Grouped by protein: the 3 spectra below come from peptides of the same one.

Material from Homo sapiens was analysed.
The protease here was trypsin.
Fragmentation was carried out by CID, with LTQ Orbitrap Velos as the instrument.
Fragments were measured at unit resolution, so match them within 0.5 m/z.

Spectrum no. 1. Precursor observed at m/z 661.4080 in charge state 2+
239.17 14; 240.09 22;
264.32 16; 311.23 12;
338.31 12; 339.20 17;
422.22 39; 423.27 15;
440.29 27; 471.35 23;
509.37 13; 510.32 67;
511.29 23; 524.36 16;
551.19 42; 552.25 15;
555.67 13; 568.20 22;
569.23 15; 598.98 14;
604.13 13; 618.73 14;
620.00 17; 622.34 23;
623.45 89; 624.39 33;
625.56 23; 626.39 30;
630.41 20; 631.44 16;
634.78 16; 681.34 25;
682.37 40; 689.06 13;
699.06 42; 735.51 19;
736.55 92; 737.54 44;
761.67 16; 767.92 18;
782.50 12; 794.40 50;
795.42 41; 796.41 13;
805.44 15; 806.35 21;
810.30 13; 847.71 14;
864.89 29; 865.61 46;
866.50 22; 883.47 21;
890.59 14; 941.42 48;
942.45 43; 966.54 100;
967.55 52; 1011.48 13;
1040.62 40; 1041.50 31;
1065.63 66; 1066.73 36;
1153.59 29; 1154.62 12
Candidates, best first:
#1 QQVTEIIFVLK(+4) (99%)
What each peak is:
264.32	y2
510.32	y4
623.45	y5
736.55	y6
865.61	y7
966.54	y8
1065.63	y9
239.17	b2-H2O
240.09	b2-NH3
339.20	b3-NH3
568.20	b5-H2O
681.34	b6-H2O
794.40	b7-H2O
1153.59	b10-H2O
511.29	y4 M+1
624.39	y5 M+1
737.54	y6 M+1
866.50	y7 M+1
967.55	y8 M+1
1066.73	y9 M+1

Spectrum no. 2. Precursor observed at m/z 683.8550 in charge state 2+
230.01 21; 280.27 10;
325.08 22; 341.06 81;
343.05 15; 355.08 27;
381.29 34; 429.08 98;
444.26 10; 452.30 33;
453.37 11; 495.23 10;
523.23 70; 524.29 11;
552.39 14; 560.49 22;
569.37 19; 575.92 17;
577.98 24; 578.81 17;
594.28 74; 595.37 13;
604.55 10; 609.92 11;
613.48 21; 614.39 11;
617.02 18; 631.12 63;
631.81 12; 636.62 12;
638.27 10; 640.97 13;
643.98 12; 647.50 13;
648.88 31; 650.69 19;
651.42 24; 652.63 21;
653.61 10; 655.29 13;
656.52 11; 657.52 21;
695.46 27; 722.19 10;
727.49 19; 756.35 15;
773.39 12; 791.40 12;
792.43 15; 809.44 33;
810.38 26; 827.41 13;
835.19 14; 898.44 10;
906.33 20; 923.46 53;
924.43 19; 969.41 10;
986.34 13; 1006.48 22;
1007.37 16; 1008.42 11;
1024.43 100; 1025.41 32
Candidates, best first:
#1 DNITNNTAAATVR(+6) (99%)
What each peak is:
280.27	y2
381.29	y3
452.30	y4
523.23	y5
594.28	y6
695.46	y7
809.44	y8
923.46	y9
1024.43	y10
569.37	y11^2+
230.01	b2
343.05	b3
444.26	b4
773.39	b7
986.34	b10
791.40	y8-H2O
792.43	y8-NH3
1006.48	y10-H2O
325.08	b3-H2O
969.41	b10-NH3
453.37	y4 M+1
524.29	y5 M+1
595.37	y6 M+1
924.43	y9 M+1
1007.37	y10-H2O M+1
1025.41	y10 M+1

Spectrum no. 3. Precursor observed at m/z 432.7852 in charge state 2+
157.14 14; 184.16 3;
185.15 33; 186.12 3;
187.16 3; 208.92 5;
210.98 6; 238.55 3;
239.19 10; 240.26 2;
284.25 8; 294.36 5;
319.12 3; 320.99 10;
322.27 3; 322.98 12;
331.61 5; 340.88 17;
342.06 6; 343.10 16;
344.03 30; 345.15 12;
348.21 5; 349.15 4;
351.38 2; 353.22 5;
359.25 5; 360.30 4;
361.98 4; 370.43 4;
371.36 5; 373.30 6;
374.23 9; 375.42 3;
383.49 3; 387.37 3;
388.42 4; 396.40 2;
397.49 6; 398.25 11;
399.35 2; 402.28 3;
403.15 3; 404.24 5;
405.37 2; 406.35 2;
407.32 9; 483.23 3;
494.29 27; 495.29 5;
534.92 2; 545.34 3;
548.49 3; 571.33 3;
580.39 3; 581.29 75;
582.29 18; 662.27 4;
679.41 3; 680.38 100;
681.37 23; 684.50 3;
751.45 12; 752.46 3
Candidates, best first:
#1 LAVSSLLR(+6) (99%)
What each peak is:
294.36	y2
407.32	y3
494.29	y4
581.29	y5
680.38	y6
340.88	y6^2+
751.45	y7
185.15	b2
284.25	b3
371.36	b4
571.33	b6
684.50	b7
353.22	b4-H2O
157.14	a2
495.29	y4 M+1
582.29	y5 M+1
681.37	y6 M+1
752.46	y7 M+1

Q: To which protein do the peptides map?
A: Protein MON2 homolog (MON2, Q7Z3U7).